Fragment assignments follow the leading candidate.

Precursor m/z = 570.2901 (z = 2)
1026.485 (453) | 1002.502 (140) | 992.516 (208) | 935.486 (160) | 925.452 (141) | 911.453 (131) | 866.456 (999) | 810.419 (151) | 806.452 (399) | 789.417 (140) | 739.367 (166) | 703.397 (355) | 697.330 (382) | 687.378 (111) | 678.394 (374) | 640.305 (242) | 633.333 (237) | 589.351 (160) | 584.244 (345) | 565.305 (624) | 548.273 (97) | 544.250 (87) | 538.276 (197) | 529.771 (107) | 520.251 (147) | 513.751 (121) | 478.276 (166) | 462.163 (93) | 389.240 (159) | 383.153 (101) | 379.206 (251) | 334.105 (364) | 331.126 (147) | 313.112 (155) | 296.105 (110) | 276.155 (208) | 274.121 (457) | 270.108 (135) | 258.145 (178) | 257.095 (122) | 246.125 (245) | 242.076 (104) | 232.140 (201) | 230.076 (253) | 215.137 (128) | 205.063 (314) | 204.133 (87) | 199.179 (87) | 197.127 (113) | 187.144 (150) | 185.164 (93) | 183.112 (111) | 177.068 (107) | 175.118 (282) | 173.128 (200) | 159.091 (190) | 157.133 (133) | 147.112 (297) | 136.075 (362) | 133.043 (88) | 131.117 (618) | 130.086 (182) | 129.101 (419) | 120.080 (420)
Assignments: 129.101 [y1-H2O] | 130.086 [y1-NH3] | 133.043 [imm(C(cam))] | 136.075 [imm(Y)] | 147.112 [y1] | 246.125 [a2] | 258.145 [y2-H2O] | 274.121 [b2] | 276.155 [y2] | 389.240 [y3] | 513.751 [y8++] | 589.351 [y5] | 703.397 [y6] | 866.456 [y7] | 1026.485 [y8]
Assignment: LC[Carbamidomethyl]YNSLIEK
Match probability: 0.99
Could also be: n/a
Molecular formula: C50H82N12O16S
Calculated mass: 1138.5692 Da
Error: -3.2 ppm
Matched intensity: 32%
Backbone bonds with an ion: 7 of 8
Taxon: Caenorhabditis elegans
Order not fixed by the main ion series: S5-L6

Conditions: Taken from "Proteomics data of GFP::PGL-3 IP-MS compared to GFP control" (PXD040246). Derived from Caenorhabditis elegans. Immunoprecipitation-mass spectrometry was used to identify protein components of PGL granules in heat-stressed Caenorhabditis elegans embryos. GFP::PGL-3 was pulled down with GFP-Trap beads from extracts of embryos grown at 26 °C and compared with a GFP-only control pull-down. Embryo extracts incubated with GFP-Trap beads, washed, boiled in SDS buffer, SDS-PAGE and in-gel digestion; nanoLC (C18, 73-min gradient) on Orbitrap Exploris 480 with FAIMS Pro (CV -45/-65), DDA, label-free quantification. Sample details: material: embryos; treatment: heat stress (26 °C); extract: GFP-Trap immunoprecipitation. Digested with trypsin. The instrument was Orbitrap Exploris 480, and the fragmentation method was HCD.